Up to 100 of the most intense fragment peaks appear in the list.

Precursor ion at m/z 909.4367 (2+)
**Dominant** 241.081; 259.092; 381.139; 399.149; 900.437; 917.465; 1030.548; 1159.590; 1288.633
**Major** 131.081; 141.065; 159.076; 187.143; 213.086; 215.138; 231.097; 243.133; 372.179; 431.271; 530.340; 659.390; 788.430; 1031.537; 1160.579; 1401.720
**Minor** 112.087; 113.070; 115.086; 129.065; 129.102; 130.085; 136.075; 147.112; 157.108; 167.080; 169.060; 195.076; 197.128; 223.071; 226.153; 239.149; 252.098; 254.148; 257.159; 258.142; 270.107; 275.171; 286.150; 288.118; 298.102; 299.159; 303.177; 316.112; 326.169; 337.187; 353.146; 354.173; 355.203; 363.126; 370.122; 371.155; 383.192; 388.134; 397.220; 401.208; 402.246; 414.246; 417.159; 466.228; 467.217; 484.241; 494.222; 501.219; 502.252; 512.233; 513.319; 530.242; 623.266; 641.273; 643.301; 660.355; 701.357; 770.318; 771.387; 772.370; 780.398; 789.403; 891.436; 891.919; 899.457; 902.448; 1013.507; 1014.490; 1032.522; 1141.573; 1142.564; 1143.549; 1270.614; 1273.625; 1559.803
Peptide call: EEGTLEEIEEEVRQK
Conf.: confident, 99%
Lower-ranked matches: nothing close
Chemical formula: C75H124N20O32 | Precursor mass error: -5.6 ppm | Intensity explained: 64% | Bonds covered: 12 of 14 | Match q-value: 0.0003 | From protein: SWI/SNF-related matrix-associated actin-dependent regulator of chromatin subfamily A member 4 (SMARCA4, P51532) | Protein positions: 1393-1407 | Protein's organism: Homo sapiens | Termini: one end was not made by the enzyme
What each peak is: 112.087: imm(R-NH3); 129.102: y1-H2O; 130.085: y1-NH3; 131.081: int(GT-CO); 141.065: int(GT-H2O); 147.112: y1; 159.076: int(GT); 187.143: int(TL-CO); 197.128: int(TL-H2O); 215.138: int(TL); 231.097: a2; 241.081: b2-H2O; 243.133: int(LE); 257.159: y2-H2O; 258.142: y2-NH3; 259.092: b2; 275.171: y2; 288.118: a3; 298.102: b3-H2O; 316.112: b3; 370.122: int(EEE-H2O); 388.134: int(EEE); 399.149: b4-H2O; 414.246: y3-NH3; 417.159: b4; 431.271: y3; 501.219: int(EEIE); 502.252: a5; 512.233: b5-H2O; 530.242: b5; 530.340: y4; 641.273: b6-H2O; 701.357: y11++; 770.318: b7-H2O; 780.398: y13++; 788.430: y6; 899.457: y7-H2O; 900.437: prec-H2O++; 917.465: y7; 1030.548: y8; 1141.573: y9-H2O; 1142.564: y9-NH3; 1159.590: y9; 1270.614: y10-H2O; 1288.633: y10; 1401.720: y11

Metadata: Sample from Homo sapiens. Sample conditions: strain: Expi293F; material: purified recombinant PBAF complex bound to acetylated nucleosome; treatment: DSS cross-linking with ADP-BeF3. Enzyme used for proteolysis: trypsin. Note that the data were acquired on Q Exactive with HCD fragmentation.